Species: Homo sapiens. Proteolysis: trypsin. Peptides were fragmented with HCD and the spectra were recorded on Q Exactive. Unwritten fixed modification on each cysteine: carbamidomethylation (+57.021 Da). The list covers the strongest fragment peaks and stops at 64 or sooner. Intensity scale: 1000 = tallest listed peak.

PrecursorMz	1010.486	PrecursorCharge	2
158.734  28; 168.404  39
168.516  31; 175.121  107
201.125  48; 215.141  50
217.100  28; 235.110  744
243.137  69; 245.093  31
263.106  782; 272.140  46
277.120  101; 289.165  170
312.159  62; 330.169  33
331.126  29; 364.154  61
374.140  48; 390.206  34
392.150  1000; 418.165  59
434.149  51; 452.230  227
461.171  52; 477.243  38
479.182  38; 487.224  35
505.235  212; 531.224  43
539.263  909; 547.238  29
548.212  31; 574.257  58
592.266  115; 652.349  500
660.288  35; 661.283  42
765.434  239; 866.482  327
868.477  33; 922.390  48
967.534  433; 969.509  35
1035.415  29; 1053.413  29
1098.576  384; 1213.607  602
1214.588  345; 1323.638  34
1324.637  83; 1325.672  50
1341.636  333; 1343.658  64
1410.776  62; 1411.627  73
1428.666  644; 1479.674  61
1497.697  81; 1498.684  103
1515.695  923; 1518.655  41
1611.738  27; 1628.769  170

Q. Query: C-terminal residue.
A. It is arginine (R).

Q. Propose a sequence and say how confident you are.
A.
- DFELSSQDMTTLLSYNR, 99%

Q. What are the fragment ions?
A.
ion	m/z
y1	175.121
y2	289.165
y3	452.230
y4	539.263
y5	652.349
y6	765.434
y7	866.482
y8	967.534
y9	1098.576
y10	1213.607
b2	263.106
b3	392.150
b4	505.235
b5	592.266
b8	922.390
y2-NH3	272.140
y11-H2O	1323.638
y11-NH3	1324.637
y13-NH3	1498.684
b2-H2O	245.093
b3-H2O	374.140
b4-H2O	487.224
b5-H2O	574.257
b6-H2O	661.283
b9-H2O	1035.415
a2	235.110
a3	364.154
a4	477.243
internal LS	201.125
internal TL	215.141
internal EL	243.137
internal FE	277.120
internal ELS-H2O	312.159
internal ELS	330.169
internal SQD	331.126
internal FEL	390.206

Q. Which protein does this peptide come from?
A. Aldo-keto reductase family 1 member B1 (AKR1B1, P15121), residues 278 to 294.

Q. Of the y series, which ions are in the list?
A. y1, y2, y3, y4, y5, y6, y7, y8, y9 and y10.

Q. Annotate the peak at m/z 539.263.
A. Identity of m/z 539.263: y4 - the last 4 residues (SYNR), charge 1+.

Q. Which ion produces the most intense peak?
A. That peak, m/z 392.150, is b3: the first 3 residues (DFE), charge 1+.